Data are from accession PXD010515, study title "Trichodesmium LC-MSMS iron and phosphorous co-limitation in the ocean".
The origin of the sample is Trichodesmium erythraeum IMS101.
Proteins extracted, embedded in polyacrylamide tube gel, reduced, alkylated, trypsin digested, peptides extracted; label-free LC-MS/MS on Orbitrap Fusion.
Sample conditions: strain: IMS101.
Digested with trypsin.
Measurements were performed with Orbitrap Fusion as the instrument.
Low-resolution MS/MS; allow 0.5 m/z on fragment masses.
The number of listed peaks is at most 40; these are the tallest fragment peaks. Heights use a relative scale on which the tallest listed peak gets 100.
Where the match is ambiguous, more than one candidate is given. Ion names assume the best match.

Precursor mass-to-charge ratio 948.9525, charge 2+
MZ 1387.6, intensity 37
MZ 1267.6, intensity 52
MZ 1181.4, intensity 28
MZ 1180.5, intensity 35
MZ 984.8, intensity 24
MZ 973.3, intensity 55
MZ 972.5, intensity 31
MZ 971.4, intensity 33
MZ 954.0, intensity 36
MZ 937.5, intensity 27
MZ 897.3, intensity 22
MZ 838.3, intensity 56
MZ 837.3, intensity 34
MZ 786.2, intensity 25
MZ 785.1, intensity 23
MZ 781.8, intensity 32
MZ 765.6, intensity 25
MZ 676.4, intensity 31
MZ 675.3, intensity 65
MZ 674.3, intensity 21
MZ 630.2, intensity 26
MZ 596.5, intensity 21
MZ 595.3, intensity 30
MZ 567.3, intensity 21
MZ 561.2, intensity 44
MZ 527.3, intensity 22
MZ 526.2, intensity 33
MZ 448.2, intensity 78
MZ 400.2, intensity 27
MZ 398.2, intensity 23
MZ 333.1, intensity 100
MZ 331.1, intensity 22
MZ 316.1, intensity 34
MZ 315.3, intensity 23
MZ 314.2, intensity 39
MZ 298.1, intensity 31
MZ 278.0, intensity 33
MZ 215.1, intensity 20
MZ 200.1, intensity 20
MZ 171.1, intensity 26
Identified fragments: 333.1 [y2]; 448.2 [y3]; 675.3 [y5]; 838.3 [y6]; 1267.6 [y10]; 561.2 [y4]; 1180.5 [y9]; 316.1 [b3]; 676.4 [y5 13C]; 298.1 [b3-H2O]; 1181.4 [y9 13C]; 937.5 [y7]; 630.2 [b6]; 215.1 [b2]
Likeliest peptide: VDTSNLSNEVYNLDWK
ID confidence: almost certain, 99%
Formula: C83H125N21O30
Error: +0.2 ppm
Bond coverage: 10 of 15
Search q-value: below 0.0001
Observed mass: 1895.890 Da
Residues the ladder does not order: V1-D2, S4-L6, N8-E9, W15-K16